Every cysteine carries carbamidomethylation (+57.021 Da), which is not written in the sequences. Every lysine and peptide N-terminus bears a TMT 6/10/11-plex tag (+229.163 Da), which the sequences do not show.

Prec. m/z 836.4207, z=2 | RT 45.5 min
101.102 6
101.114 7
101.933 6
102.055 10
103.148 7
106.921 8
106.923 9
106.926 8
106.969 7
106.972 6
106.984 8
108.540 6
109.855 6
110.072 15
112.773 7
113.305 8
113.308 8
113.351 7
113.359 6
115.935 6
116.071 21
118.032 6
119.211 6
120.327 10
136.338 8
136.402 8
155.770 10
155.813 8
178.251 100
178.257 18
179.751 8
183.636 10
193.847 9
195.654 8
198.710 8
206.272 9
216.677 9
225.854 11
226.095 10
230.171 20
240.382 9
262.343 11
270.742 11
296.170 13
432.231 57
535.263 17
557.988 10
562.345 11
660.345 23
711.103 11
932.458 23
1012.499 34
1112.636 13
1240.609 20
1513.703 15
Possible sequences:
* SDIDTNGHVNNTR - 90%
Mods: only the fixed ones | Elemental formula: C64[13C]4H111N22[15N]O26 | Theoretical neutral mass: 1670.8175 Da | Precursor mass error: +5.6 ppm | Share of listed intensity explained: 29% | Backbone bonds with an ion: 4 of 12 | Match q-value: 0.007 | From protein: Acyl-ACP thioesterase (Dhaf_3168, B8G1D8) | Location: 162-174
Explained peaks: b2 (432.231), y9 (1012.499), b4 (660.345), b7 (932.458), whole tag (230.171), y11 (1240.609), b8 2+ (535.263), H immonium (110.072)

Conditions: In terms of species, the sample is from Desulfitobacterium hafniense DCB-2. Conditions of this sample: strain: DCB-2; material: cells; extract: OFF-Gel peptide fraction; fraction: 05. enzyme=trypsin. The peptide ions were fragmented by HCD; the mass spectrometer was Orbitrap Fusion Lumos.